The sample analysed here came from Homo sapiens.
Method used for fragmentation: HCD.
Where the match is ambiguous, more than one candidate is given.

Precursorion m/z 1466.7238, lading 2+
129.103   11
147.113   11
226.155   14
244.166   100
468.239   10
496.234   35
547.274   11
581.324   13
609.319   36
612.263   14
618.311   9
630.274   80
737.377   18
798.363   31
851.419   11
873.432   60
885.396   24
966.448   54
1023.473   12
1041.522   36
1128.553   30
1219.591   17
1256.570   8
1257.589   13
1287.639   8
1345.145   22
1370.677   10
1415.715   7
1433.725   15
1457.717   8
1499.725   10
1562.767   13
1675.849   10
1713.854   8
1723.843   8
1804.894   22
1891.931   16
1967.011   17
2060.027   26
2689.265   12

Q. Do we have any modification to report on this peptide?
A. None to report.

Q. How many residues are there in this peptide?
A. It contains 28 residues.

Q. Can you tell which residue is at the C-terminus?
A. Lysine [K].

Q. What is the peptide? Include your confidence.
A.
* MQVHIQNDGPVTIELESPAPGTATSDPK 0.99

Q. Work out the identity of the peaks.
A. 147.113 y1, 244.166 y2, 547.274 y5, 618.311 y6, 873.432 y9, 1041.522 y11, 1128.553 y12, 1257.589 y13, 1370.677 y14, 1499.725 y15, 1713.854 y17, 1967.011 y20, 496.234 b4, 609.319 b5, 737.377 b6, 851.419 b7, 966.448 b8, 1023.473 b9, 1219.591 b11, 1433.725 b13, 1562.767 b14, 1675.849 b15, 1804.894 b16, 1891.931 b17, 2060.027 b19, 1287.639 b25^2, 2689.265 b26, 1345.145 b26^2, 129.103 y1-H2O, 226.155 y2-H2O, 1415.715 b13-H2O, 468.239 a4, 581.324 a5, 1457.717 precursor-H2O^2